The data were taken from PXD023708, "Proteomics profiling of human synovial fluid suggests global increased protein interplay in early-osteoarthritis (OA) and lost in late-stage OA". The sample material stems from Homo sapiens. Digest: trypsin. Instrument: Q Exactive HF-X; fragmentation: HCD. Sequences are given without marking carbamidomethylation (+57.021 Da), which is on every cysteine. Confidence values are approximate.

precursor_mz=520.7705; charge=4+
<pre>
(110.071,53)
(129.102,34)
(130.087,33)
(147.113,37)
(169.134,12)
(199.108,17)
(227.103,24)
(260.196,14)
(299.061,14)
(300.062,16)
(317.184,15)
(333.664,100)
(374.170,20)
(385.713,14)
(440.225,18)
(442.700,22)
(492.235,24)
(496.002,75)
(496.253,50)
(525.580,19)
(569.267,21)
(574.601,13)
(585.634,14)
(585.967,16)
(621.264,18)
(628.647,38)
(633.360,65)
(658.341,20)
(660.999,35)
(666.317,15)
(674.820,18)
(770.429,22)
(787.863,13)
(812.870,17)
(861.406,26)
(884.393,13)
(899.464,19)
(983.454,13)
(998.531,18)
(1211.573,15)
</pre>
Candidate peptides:
- VPEARPN[+0.9840]SMVVEHPEFLK 0.90
PTMs: deamidation on N7
Error: +3.4 ppm
Protein's organism: Homo sapiens
Neutral mass: 2079.053 Da
Residues whose order the peaks leave open: A4-N7, S8-M9, P14-F16
Fragment assignments: immonium H 110.071, y1-H2O 129.102, y1-NH3 130.087, y1 147.113, a2 169.134, int PE-CO 199.108, int PE 227.103, y2 260.196, y5++ 317.184, int PEF 374.170, y6++ 385.713, int ARPN[+0.9840] 440.225, b9++ 492.235, y17++++ 496.002, y17++++ isotope 496.253, y15+++ 585.634, y15+++ isotope 585.967, y16+++ 628.647, y5 633.360, y11++ 658.341, y17+++ 660.999, int PEARPN[+0.9840] 666.317, y7 899.464, b9 983.454, y8 998.531